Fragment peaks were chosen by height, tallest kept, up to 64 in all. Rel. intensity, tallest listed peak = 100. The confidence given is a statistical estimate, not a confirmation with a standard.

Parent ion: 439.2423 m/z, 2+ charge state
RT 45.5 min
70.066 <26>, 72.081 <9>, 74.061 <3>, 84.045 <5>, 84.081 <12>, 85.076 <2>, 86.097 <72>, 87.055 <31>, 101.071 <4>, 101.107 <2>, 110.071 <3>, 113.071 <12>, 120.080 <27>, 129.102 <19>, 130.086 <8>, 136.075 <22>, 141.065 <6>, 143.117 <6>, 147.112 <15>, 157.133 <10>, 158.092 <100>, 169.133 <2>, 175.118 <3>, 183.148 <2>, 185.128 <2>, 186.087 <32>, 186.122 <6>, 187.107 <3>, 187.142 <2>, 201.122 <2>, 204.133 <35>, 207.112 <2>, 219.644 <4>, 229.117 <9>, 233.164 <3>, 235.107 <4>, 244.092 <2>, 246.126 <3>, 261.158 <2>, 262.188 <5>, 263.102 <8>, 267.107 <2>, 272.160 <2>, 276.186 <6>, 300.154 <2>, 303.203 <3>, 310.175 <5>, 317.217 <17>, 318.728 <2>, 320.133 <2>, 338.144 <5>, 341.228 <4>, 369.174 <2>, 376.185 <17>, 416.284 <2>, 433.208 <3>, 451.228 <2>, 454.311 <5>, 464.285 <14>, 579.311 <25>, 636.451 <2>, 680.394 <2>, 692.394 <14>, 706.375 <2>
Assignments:
| m/z | ion |
|---|---|
| 147.112 | y1 +K |
| 204.133 | y2 +G |
| 317.217 | y3 +L |
| 464.285 | y4 +F |
| 579.311 | y5 +D |
| 692.394 | y6 +I |
| 186.087 | b2 +[+57.0215]-GA |
| 129.102 | y1-H2O |
| 130.086 | y1-NH3 |
| 186.122 | y2-H2O |
| 187.107 | y2-NH3 |
| 87.055 | a1 |
| 158.092 | a2 |
| 157.133 | AI-CO internal |
| 185.128 | AI internal |
| 201.122 | ID-CO internal |
| 229.117 | ID internal |
| 233.164 | FL-CO internal |
| 235.107 | DF-CO internal |
| 261.158 | FL internal |
| 263.102 | DF internal |
| 300.154 | AID internal |
| 376.185 | IDF internal |
| 433.208 | DFLG internal |
| 84.081 | K-NH3 immonium |
| 86.097 | L/I immonium |
| 101.107 | K immonium |
| 120.080 | F immonium |
Proposed sequence: [+57.0215]-GAIDFLGK, 0.70
Precursor neutral mass: 876.470 Da

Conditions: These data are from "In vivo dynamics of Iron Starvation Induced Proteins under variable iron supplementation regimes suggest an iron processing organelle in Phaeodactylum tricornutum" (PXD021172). Organism: Phaeodactylum tricornutum. Experimental condition: material: cells. The proteins were cleaved with trypsin. Instrument for these spectra: Q Exactive Plus.